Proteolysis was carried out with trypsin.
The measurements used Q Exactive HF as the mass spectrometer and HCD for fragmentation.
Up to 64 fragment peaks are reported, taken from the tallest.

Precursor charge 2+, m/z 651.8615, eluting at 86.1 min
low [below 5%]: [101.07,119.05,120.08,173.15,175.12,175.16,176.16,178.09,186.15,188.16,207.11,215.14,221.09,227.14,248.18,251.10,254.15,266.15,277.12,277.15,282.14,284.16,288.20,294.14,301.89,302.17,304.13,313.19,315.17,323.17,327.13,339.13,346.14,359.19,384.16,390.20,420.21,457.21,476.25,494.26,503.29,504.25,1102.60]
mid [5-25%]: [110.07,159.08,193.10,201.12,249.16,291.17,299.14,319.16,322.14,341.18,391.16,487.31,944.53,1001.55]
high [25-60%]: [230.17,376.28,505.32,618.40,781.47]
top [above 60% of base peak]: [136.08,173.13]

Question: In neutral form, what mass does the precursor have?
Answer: 1301.708 Da, calculated as (m/z − 1.00728) × 2.

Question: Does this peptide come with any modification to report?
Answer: The answer is yes: a TMT 6/10/11-plex tag on K9.

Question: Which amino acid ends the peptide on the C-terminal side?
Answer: Lysine, K.

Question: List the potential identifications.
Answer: {"SITGYYLEK[TMT6plex]": "99%"}

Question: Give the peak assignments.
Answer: [(136.08, "Imm-Y"), (159.08, "int. TG"), (173.13, "a2"), (193.10, "int. GY-CO"), (201.12, "b2"), (215.14, "int. IT"), (221.09, "int. GY"), (230.17, "tag ion"), (249.16, "int. YL-CO"), (277.15, "int. YL"), (284.16, "b3-H2O"), (299.14, "int. YY-CO"), (302.17, "b3"), (304.13, "int. TGY-H2O"), (322.14, "int. TGY"), (327.13, "int. YY"), (341.18, "b4-H2O"), (359.19, "b4"), (376.28, "y1"), (384.16, "int. GYY"), (487.31, "y2-H2O"), (504.25, "b5-H2O"), (505.32, "y2"), (618.40, "y3"), (781.47, "y4"), (944.53, "y5"), (1001.55, "y6"), (1102.60, "y7")]

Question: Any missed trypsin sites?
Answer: No missed cleavages.